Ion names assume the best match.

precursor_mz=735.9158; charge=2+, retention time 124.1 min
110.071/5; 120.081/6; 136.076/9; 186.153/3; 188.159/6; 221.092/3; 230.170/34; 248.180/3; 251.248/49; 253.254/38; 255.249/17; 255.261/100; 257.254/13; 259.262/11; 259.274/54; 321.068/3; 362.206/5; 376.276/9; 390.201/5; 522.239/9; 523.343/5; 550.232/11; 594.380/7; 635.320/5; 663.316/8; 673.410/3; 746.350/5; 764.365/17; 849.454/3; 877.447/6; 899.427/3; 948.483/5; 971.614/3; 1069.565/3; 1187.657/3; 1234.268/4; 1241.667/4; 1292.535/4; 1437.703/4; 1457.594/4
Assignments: [(376.276, "y1"), (523.343, "y2"), (594.380, "y3"), (390.201, "b1"), (550.232, "b2"), (663.316, "b3"), (764.365, "b4"), (877.447, "b5"), (948.483, "b6"), (746.350, "b4-H2O"), (362.206, "a1"), (522.239, "a2"), (635.320, "a3"), (849.454, "a5"), (120.081, "immonium F"), (230.170, "whole tag")]
Best match: (+229.16)-C(+57.02)C(+57.02)LTIAFK(+229.16)
Assignment confidence: 99%
Formula: C60[13C]8H113N13[15N]2O16S2; Backbone bonds with an ion: 7 of 7; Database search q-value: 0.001; Species: Mytilus galloprovincialis

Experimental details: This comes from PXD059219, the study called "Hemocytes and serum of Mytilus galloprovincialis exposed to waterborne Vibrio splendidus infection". Origin (species): Mytilus galloprovincialis. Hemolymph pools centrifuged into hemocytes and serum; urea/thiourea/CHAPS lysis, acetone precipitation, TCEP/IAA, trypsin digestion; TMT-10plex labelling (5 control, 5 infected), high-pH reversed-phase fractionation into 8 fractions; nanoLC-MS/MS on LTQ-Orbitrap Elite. Sample conditions: run type: fraction series; material: hemocytes; tmt mix: 5 control and 5 Vibrio splendidus infected pools; fraction: high pH fraction 8. Digestion: trypsin. What were the spectra measured on? LTQ Orbitrap Elite.